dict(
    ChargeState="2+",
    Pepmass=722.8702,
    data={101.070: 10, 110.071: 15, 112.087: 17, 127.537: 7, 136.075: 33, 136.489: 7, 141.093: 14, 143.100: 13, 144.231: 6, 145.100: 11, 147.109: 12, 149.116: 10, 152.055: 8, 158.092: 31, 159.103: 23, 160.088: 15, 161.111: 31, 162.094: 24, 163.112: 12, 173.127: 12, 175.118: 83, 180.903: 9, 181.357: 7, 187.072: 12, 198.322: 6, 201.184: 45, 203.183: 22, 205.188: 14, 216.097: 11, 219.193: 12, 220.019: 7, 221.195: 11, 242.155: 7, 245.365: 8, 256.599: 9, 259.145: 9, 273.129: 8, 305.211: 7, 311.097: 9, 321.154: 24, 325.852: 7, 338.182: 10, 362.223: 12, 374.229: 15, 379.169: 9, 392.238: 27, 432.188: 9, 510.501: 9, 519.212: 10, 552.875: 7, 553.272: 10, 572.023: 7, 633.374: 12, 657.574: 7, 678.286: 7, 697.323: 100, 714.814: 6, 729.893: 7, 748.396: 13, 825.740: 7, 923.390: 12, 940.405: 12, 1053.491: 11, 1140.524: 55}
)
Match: [+304.2054]-SLQDGSSQYR (99%)
Mods: an iTRAQ 8-plex tag on the N-terminus
Theoretical neutral mass: 1443.7261 Da
Explained intensity: 38%
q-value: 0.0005
Source protein: Heat shock protein Hsp90 (HSP90, B7GEF7)
Protein positions: 195-204
Protein's organism: Phaeodactylum tricornutum
Marked peaks: 175.118: y1 | 338.182: y2 | 553.272: y4 | 697.323: y6 | 940.405: y8 | 1053.491: y9 | 392.238: b1 | 158.092: y1-NH3 | 321.154: y2-NH3 | 923.390: y8-NH3 | 101.070: immonium Q | 112.087: immonium R-NH3 | 136.075: immonium Y | 305.211: tag ion

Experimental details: Sample origin: Phaeodactylum tricornutum. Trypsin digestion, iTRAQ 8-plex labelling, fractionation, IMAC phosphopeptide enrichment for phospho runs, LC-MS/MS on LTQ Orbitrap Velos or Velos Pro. The sample: material: cells. Protein digestion was performed with trypsin. The instrument in this experiment was LTQ Orbitrap Velos.